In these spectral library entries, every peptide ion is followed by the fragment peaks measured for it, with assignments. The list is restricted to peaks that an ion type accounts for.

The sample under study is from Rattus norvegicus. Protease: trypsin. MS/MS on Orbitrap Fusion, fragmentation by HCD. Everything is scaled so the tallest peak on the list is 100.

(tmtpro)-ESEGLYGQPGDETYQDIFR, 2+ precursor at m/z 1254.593
- (120.081 20) [imm F]
- (136.076 43) [imm Y]
- (158.092 17) [y1-NH3]
- (175.119 73) [y1]
- (270.108 43) [int(PGD)]
- (305.214 35) [intact tag]
- (322.186 17) [y2]
- (406.261 39) [a1]
- (434.256 67) [b1]
- (435.272 89) [y3]
- (521.289 44) [b2]
- (550.296 19) [y4]
- (622.335 17) [a3]
- (650.330 63) [b3]
- (707.353 84) [b4]
- (792.441 43) [a5]
- (820.434 39) [b5]
- (942.465 35) [y7]
- (955.505 17) [a6]
- (983.497 25) [b6]
- (1053.497 17) [y8-H2O]
- (1071.510 100) [y8]
- (1168.578 28) [b8]
- (1340.605 54) [y11]
- (1451.639 18) [y12-NH3]
- (1525.684 16) [y13]
- (2074.932 26) [y18]
Probability: 99%

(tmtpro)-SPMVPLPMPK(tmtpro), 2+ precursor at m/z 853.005
- (183.149 5) [int(PL-CO)]
- (201.106 6) [int(PM-CO)]
- (211.144 5) [int(PL)]
- (229.100 11) [int(PM)]
- (305.214 14) [intact tag]
- (308.197 3) [int(PLP)]
- (328.169 4) [int(PMV)]
- (364.251 11) [a1]
- (392.246 55) [b1]
- (425.221 1) [int(PMVP)]
- (439.237 2) [int(PLPM)]
- (451.320 13) [y1]
- (461.304 1) [a2]
- (530.362 2) [y2-H2O]
- (548.372 100) [y2]
- (592.345 13) [a3]
- (602.329 1) [b3-H2O]
- (620.339 37) [b3]
- (679.413 4) [y3]
- (691.413 13) [a4]
- (701.397 1) [b4-H2O]
- (719.408 24) [b4]
- (776.466 30) [y4]
- (816.460 2) [b5]
- (889.549 2) [y5]
- (901.550 2) [a6]
- (929.545 5) [b6]
- (986.602 7) [y6]
Probability: 99%